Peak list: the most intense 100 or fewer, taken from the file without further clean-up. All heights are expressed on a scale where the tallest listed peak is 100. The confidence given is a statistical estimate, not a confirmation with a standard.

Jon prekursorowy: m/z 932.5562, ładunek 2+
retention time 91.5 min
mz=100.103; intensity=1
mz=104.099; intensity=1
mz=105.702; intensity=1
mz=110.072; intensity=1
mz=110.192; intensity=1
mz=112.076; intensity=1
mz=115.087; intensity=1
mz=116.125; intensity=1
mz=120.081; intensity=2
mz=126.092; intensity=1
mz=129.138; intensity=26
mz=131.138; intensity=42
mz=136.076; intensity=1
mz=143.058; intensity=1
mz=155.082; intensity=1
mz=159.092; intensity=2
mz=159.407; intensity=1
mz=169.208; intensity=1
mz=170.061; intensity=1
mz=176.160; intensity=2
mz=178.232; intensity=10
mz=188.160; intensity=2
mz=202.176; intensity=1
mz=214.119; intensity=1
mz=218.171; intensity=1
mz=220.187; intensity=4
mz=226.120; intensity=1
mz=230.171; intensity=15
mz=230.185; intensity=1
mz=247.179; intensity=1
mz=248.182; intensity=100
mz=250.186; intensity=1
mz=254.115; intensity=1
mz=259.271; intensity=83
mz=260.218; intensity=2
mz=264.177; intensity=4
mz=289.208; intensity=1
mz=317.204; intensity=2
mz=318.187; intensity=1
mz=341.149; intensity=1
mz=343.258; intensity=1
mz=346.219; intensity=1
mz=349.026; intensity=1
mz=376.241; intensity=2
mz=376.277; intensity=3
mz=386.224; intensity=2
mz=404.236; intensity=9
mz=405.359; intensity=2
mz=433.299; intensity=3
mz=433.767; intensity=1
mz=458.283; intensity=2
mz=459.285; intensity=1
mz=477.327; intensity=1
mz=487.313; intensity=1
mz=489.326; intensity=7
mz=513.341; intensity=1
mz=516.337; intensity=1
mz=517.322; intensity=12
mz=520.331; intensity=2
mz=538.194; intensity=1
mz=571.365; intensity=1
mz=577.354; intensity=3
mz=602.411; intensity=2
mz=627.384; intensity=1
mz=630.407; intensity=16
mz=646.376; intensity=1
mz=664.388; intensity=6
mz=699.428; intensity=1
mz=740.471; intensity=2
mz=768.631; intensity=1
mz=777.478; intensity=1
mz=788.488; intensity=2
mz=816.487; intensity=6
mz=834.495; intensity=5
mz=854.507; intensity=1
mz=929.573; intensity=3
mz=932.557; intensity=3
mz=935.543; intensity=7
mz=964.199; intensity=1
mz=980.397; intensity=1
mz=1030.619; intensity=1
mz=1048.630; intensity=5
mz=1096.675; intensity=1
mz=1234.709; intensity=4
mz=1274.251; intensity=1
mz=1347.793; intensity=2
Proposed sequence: (tmt)-SSILWLTGLSGSGK(tmt)
Probability: 90%
Modified residues: a TMT 6/10/11-plex tag on the N-terminus and a TMT 6/10/11-plex tag on K14
Formula: C79[13C]8H144N18[15N]2O24
Monoisotopic mass: 1863.0871 Da
Precursor mass error: +5.7 ppm
Cleavages seen: 13 of 13
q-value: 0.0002
From protein: Probable adenylyl-sulfate kinase (cysC, O34577)
Protein positions: 26-39
Precursor neutral mass: 1863.098 Da
Order taken from the database: none
Marked peaks:
y1 376.28
y2 433.30
y3 520.33
y4 577.35
y5 664.39
y6 777.48
y7 834.50
y8 935.54
y9 1048.63
y10 1234.71
y11 1347.79
b1 317.20
b2 404.24
b3 517.32
b4 630.41
b5 816.49
b6 929.57
b7 1030.62
y5-H2O 646.38
b2-H2O 386.22
a1 289.21
a2 376.24
a3 489.33
a4 602.41
a5 788.49
precursor++ 932.56
immonium W 159.09
whole tag 230.17
reporter ion 129.14
reporter ion 131.14

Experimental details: The specimen is from Bacillus subtilis PY79. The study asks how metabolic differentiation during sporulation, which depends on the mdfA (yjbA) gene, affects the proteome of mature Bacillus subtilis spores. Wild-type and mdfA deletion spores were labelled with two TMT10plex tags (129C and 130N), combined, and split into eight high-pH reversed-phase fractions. Sample conditions: strain: PY79; material: mature spores; extract: high pH reversed-phase peptide fraction; fraction: 8. Digestion: trypsin. Spectrometer: Orbitrap Fusion.